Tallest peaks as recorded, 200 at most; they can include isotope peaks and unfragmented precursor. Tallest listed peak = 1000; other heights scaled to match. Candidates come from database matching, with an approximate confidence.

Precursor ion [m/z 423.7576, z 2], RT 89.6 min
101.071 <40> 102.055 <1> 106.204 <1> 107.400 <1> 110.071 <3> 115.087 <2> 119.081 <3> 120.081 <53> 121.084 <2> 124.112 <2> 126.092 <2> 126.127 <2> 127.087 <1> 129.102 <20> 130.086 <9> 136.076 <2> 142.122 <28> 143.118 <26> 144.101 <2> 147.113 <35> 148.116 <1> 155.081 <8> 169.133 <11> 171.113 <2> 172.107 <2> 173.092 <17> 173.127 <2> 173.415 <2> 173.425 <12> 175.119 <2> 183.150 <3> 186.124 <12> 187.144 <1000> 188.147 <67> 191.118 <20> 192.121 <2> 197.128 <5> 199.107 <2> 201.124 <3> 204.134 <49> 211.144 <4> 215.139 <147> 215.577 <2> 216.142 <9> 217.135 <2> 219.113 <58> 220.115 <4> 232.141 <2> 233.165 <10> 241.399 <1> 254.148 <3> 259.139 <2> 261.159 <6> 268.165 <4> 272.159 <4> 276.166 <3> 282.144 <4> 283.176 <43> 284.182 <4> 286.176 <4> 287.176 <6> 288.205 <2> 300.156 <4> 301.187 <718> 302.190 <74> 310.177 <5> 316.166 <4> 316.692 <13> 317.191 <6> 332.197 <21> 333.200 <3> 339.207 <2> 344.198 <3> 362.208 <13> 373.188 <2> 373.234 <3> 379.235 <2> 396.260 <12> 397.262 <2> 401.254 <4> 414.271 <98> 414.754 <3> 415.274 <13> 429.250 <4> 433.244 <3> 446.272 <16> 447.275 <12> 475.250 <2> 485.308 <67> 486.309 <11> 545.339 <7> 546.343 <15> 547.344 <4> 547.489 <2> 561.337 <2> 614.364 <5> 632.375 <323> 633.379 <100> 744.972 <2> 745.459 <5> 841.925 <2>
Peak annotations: y1 +K 147.11; y2 +G 204.13; y3 +P 301.19; y4 +L 414.27; y5 +A 485.31; y6 +F 632.38; y6++ 316.69; y7 +I 745.46; y7++ 373.23; b2 +TI 215.14; b3 +F 362.21; b4 +A 433.24; y1-H2O 129.10; y1-NH3 130.09; y2-H2O 186.12; y3-H2O 283.18; y4-H2O 396.26; b2-H2O 197.13; b3-H2O 344.20; a2 187.14; prec-H2O++ 414.75; PG-CO internal 127.09; PG internal 155.08; LP-CO internal 183.15; FA-CO internal 191.12; LP internal 211.14; FA internal 219.11; IF-CO internal 233.17; IF internal 261.16; LPG internal 268.17; IFA internal 332.20; FALP internal 429.25; immonium F 120.08; immonium F isotope 121.08; y1 isotope 148.12; a2 isotope 188.15; FA-CO internal isotope 192.12; b2 isotope 216.14; FA internal isotope 220.12; y3-H2O isotope 284.18; y3 isotope 302.19; y6++ isotope 317.19; IFA internal isotope 333.20; y4-H2O isotope 397.26; y4 isotope 415.27; y5 isotope 486.31; y6 isotope 633.38
Ranked matches:
  TIFALPGK | 99%
Modified residues: none; Molecular formula: C41H67N9O10; Bonds covered: 7 of 7; Order not shown by the fragments: none

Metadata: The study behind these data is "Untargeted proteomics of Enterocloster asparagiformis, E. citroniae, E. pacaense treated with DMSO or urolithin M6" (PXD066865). Sample details: material: cell lysate; treatment: vehicle (DMSO); time: 4 h. Proteins were cut into peptides with trypsin. For these measurements the instrument was Orbitrap Fusion.